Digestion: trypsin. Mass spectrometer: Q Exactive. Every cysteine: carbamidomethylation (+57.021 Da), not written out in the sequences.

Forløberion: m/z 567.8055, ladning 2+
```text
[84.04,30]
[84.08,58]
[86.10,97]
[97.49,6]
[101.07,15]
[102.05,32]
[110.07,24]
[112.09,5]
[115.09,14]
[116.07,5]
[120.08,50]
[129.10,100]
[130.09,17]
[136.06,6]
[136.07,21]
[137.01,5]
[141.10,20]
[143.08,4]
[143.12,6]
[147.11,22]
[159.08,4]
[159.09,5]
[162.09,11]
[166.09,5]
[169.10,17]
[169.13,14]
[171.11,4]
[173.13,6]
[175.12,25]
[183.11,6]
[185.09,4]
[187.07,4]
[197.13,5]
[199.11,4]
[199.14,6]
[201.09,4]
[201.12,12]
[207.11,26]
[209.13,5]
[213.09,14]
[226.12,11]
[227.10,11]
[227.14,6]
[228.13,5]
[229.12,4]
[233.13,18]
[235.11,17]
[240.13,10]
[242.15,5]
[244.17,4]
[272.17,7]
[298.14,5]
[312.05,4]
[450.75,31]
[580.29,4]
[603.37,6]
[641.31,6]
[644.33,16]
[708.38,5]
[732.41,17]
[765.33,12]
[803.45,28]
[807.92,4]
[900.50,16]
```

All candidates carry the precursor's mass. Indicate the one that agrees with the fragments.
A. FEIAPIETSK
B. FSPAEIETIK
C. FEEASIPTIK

FSPAEIETIK, listed as B.

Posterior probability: 0.99
Fragment assignments: 84.04: immonium E-H2O, 84.08: immonium K-NH3, 86.10: immonium L/I, 102.05: immonium E, 120.08: immonium F, 129.10: y1-H2O, 130.09: y1-NH3, 147.11: y1, 207.11: a2, 235.11: b2, 298.14: internal-PAE, 450.75: y8++, 603.37: y5, 641.31: internal-PAEIET, 732.41: y6, 803.45: y7, 900.50: y8